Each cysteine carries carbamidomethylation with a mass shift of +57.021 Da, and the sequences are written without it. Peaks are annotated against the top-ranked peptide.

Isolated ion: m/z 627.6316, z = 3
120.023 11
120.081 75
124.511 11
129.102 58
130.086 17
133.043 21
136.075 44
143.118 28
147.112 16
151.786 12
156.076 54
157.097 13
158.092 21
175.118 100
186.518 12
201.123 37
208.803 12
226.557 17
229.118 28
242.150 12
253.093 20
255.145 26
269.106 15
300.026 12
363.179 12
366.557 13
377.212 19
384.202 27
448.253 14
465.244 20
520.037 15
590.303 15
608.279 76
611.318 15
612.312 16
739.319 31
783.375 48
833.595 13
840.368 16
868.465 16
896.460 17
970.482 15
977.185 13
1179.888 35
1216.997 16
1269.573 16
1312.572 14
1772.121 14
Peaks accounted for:
F immonium	120.081
C(cam) immonium	133.043
y1-NH3	158.092
y1	175.118
a2	201.123
b2	229.118
HM internal	269.106
b6-H2O(2+)	363.179
y3	377.212
FVH internal	384.202
y4	448.253
y5	608.279
b5	612.312
y6	739.319
y7	840.368
b8	970.482
y11	1269.573
First choice: VEFVHMLNATMCATTR
Estimated probability: 0.99
Not ruled out: none close
Chemical formula: C79H129N23O24S3
Calculated monoisotopic mass: 1879.8743 Da
Error: -0.7 ppm
Protein's organism: Homo sapiens

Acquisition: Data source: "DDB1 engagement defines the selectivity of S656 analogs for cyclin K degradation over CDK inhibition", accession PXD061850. The sample was prepared from Homo sapiens. Sample conditions: strain: OCI-AML5; material: cells. Digestion: trypsin. MS2 spectra: HCD, acquired on Q Exactive HF.